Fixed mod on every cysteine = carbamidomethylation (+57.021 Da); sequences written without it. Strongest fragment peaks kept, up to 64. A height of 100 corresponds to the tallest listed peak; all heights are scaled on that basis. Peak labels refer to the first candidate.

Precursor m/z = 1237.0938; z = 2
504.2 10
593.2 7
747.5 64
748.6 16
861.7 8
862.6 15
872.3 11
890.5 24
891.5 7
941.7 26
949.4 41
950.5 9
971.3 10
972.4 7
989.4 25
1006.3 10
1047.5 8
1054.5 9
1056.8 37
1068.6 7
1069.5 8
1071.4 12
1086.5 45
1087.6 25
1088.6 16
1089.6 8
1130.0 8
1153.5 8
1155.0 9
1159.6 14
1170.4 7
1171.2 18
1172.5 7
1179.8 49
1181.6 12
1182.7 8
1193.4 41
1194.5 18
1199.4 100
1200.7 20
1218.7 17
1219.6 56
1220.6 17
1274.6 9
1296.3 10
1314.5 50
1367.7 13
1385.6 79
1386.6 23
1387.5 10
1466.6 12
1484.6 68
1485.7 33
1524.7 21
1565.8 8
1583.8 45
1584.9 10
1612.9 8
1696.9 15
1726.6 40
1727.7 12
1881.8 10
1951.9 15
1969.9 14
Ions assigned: {"504.2": "y5", "747.5": "y8", "748.6": "y8 13C", "862.6": "y9 or a8", "872.3": "b8-H2O", "890.5": "b8", "891.5": "b8 13C", "941.7": "y19++", "949.4": "y10", "950.5": "y10 13C", "971.3": "b9-H2O", "989.4": "b9", "1006.3": "y20++", "1047.5": "y21-H2O++", "1056.8": "y21++", "1068.6": "y11-H2O", "1069.5": "y11-NH3", "1071.4": "b10-NH3", "1086.5": "y11", "1087.6": "y11 13C", "1159.6": "b11", "1170.4": "y23-H2O++", "1179.8": "y23++", "1181.6": "y12-H2O", "1182.7": "y12-H2O 13C", "1199.4": "y12", "1274.6": "b12", "1314.5": "y13", "1385.6": "y14", "1386.6": "y14 13C", "1466.6": "y15-H2O", "1484.6": "y15", "1485.7": "y15 13C", "1524.7": "b14", "1565.8": "y16-H2O", "1583.8": "y16", "1584.9": "y16 13C", "1696.9": "y17", "1726.6": "b16", "1727.7": "b16 13C", "1881.8": "y19", "1951.9": "b19-H2O", "1969.9": "b19"}
Candidate: DFVTEGQLVVADIHSDGSVGDGQK
Certainty: 99%
Not ruled out: n/a
Modified residues: none
Formula: C105H165N29O40
Calculated monoisotopic mass: 2472.1769 Da
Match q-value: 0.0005
Protein: Endoplasmic reticulum vesicle protein 25 (ERV25, P54837)
Residues: 38-61
Protein's organism: Saccharomyces cerevisiae
Order taken from the database: F2-V3, G6-Q7, S15-D16, G17-V19, G20-K24

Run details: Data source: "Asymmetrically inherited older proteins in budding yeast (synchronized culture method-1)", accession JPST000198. The sample was prepared from Saccharomyces cerevisiae. The study looks for older proteins that are asymmetrically kept by budding yeast mother cells during division. Cells were synchronized in G1 with alpha-factor mating pheromone, then grown through one cycle while newly made proteins were labelled with a stable isotope amino acid. Mother and daughter cells were then separated and analysed in three datasets, each split into fractions. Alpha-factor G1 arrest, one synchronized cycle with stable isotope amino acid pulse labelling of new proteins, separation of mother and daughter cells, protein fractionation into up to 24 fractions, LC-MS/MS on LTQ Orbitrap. Conditions of this sample: material: daughter cells; treatment: alpha-factor synchronization; time: one cell cycle after G1 release; fraction: fraction 1. Proteins were digested with trypsin. MS instrument: LTQ Orbitrap. Fragment tolerance: 0.5 m/z.